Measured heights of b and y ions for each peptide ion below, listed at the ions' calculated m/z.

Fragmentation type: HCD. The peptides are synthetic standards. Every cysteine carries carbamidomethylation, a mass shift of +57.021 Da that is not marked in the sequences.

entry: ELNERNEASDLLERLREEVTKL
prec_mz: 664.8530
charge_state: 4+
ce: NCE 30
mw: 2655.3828
ions:
  132.102: 327  # y1
  243.134: 58  # b2
  260.197: 58  # y2
  381.900: 38  # y9+++
  443.207: 38  # b7++
  500.303: 250  # y12+++
  567.656: 19  # y14+++
  591.335: 58  # y15+++
  642.321: 19  # b5
  672.364: 19  # y17+++
  693.409: 58  # y11++
  724.397: 77  # y18+++
  733.033: 58  # b18+++
  749.951: 38  # y12++
  766.056: 58  # b19+++
  767.412: 77  # y19+++
  799.738: 384  # b20+++
  805.426: 653  # y20+++
  807.465: 38  # y13++
  842.437: 941  # b21+++
  843.121: 999  # y21+++
  850.981: 173  # y14++
  885.406: 38  # b7
  886.499: 77  # y15++
  1158.502: 115  # b10

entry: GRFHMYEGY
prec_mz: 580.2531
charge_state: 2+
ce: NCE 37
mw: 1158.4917
ions:
  182.081: 370  # y1
  214.130: 90  # b2
  239.103: 170  # y2
  249.632: 230  # b4++
  315.152: 200  # b5++
  361.198: 50  # b3
  396.684: 90  # b6++
  461.205: 40  # b7++
  489.716: 20  # b8++
  498.257: 999  # b4
  629.298: 380  # b5
  792.361: 60  # b6
  921.404: 40  # b7
  978.425: 30  # b8

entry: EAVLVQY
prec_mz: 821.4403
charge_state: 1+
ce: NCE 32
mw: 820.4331
ions:
  182.081: 40  # y1
  201.087: 300  # b2
  300.155: 999  # b3
  310.140: 210  # y2
  409.208: 60  # y3
  413.239: 559  # b4
  512.308: 100  # b5

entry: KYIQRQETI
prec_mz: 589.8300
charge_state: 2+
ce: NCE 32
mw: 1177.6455
ions:
  132.102: 60  # y1
  233.150: 100  # y2
  292.166: 110  # b2
  405.250: 60  # b3
  409.238: 30  # b6++
  473.759: 150  # b7++
  524.283: 180  # b8++
  646.352: 140  # y5
  689.409: 50  # b5
  774.410: 440  # y6
  817.468: 20  # b6
  887.495: 999  # y7
  946.510: 100  # b7
  1047.558: 30  # b8
  1050.558: 959  # y8

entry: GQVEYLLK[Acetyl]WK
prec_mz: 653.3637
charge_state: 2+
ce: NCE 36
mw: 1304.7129
ions:
  147.113: 60  # y1
  186.087: 999  # b2
  285.156: 130  # b3
  333.192: 350  # y2
  414.198: 20  # b4
  503.298: 460  # y3
  616.382: 290  # y4
  729.466: 190  # y5
  892.529: 250  # y6
  1021.572: 200  # y7
  1120.640: 110  # y8

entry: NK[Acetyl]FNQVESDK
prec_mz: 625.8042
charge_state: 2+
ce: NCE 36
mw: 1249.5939
ions:
  147.113: 190  # y1
  262.140: 150  # y2
  285.156: 999  # b2
  349.172: 529  # y3
  387.201: 80  # b6++
  432.224: 180  # b3
  478.214: 539  # y4
  546.267: 30  # b4
  568.783: 10  # y9++
  577.283: 330  # y5
  674.326: 30  # b5
  705.341: 120  # y6
  819.384: 390  # y7
  966.453: 539  # y8
  1136.558: 10  # y9

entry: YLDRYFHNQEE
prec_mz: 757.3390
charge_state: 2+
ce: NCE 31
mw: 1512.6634
ions:
  148.060: 100  # y1
  277.103: 30  # y2
  277.155: 70  # b2
  392.182: 40  # b3
  405.162: 80  # y3
  498.240: 480  # b7++
  519.205: 120  # y4
  548.283: 180  # b4
  555.262: 919  # b8++
  561.752: 40  # y8++
  619.291: 999  # b9++
  656.263: 290  # y5
  675.807: 250  # y10++
  683.812: 849  # b10++
  711.346: 140  # b5
  803.332: 30  # y6
  858.414: 529  # b6
  966.395: 20  # y7
  995.473: 829  # b7
  1109.516: 310  # b8
  1122.496: 20  # y8
  1237.523: 130  # y9
  1350.607: 20  # y10

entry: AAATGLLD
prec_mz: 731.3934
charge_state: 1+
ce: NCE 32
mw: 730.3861
ions:
  143.081: 190  # b2
  214.119: 270  # b3
  247.129: 589  # y2
  315.166: 260  # b4
  372.188: 729  # b5
  485.272: 999  # b6
  518.282: 150  # y5
  598.356: 200  # b7

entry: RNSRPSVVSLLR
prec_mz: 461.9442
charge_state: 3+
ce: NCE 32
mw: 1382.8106
ions:
  175.119: 999  # y1
  257.646: 410  # b4++
  271.151: 40  # b2
  288.203: 90  # y2
  294.197: 10  # y5++
  349.688: 50  # b6++
  358.183: 80  # b3
  399.222: 60  # b7++
  401.287: 80  # y3
  435.774: 50  # y8++
  448.757: 70  # b8++
  488.319: 559  # y4
  492.273: 509  # b9++
  513.825: 20  # y9++
  514.284: 40  # b4
  548.815: 869  # b10++
  587.388: 509  # y5
  605.357: 490  # b11++
  614.362: 539  # y11++
  686.456: 140  # y6
  773.488: 100  # y7
  870.541: 300  # y8

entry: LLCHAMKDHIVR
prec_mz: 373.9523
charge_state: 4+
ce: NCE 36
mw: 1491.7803
ions:
  175.119: 616  # y1
  262.669: 329  # y4++
  274.187: 520  # y2
  320.182: 82  # y5++
  369.534: 82  # y9+++
  384.230: 137  # y6++
  387.271: 698  # y3
  422.878: 14  # y10+++
  449.750: 150  # y7++
  485.269: 110  # y8++
  524.330: 999  # y4
  553.798: 164  # y9++
  639.357: 479  # y5
  767.452: 287  # y6
  898.493: 287  # y7
  969.530: 315  # y8

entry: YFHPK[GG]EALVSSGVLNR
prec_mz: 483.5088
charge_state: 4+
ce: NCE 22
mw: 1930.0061
ions:
  175.119: 30  # y1
  201.627: 100  # y3++
  251.161: 80  # y4++
  279.672: 40  # y5++
  289.162: 200  # y2
  311.139: 10  # b2
  323.188: 110  # y6++
  366.704: 80  # y7++
  400.545: 30  # b9+++
  402.246: 999  # y3
  429.556: 40  # b10+++
  448.198: 100  # b3
  477.574: 30  # b12+++
  494.238: 20  # b7++
  501.314: 180  # y4
  548.291: 10  # b14+++
  550.780: 300  # b8++
  558.336: 400  # y5
  586.305: 100  # b15+++
  600.314: 250  # b9++
  643.830: 100  # b10++
  645.368: 210  # y6
  687.346: 30  # b11++
  715.857: 270  # b12++
  732.400: 170  # y7
  765.391: 60  # b13++
  916.431: 10  # b6
  987.468: 20  # b7
  1100.552: 50  # b8

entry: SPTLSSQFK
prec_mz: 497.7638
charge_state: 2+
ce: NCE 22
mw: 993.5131
ions:
  147.113: 70  # y1
  185.092: 480  # b2
  286.140: 190  # b3
  294.181: 80  # y2
  355.198: 20  # y6++
  399.224: 180  # b4
  405.721: 240  # y7++
  422.240: 20  # y3
  454.248: 919  # y8++
  486.256: 70  # b5
  509.272: 180  # y4
  596.304: 999  # y5
  701.346: 20  # b7
  709.388: 430  # y6
  810.436: 789  # y7
  848.415: 30  # b8
  907.488: 30  # y8

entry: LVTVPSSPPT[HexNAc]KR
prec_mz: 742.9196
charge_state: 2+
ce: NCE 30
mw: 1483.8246
ions:
  213.160: 140  # b2
  314.207: 310  # b3
  413.276: 10  # b4
  536.785: 280  # y8++
  586.320: 30  # y9++
  686.378: 20  # y11++
  704.394: 20  # y4
  801.446: 90  # y5
  975.511: 30  # y7
  1072.563: 999  # y8
  1171.632: 20  # y9
  1272.679: 70  # y10

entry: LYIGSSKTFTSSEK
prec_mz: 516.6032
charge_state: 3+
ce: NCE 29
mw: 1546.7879
ions:
  147.113: 60  # y1
  276.155: 20  # y2
  277.155: 290  # b2
  363.187: 30  # y3
  450.219: 40  # y4
  464.243: 20  # y8++
  507.759: 40  # y9++
  551.267: 170  # y5
  579.786: 579  # y11++
  636.328: 999  # y12++
  636.827: 549  # b12++
  698.336: 80  # y6
  717.859: 270  # y13++
  799.383: 180  # y7
  927.478: 40  # y8
  1014.510: 40  # y9
  1101.542: 20  # y10
  1158.564: 70  # y11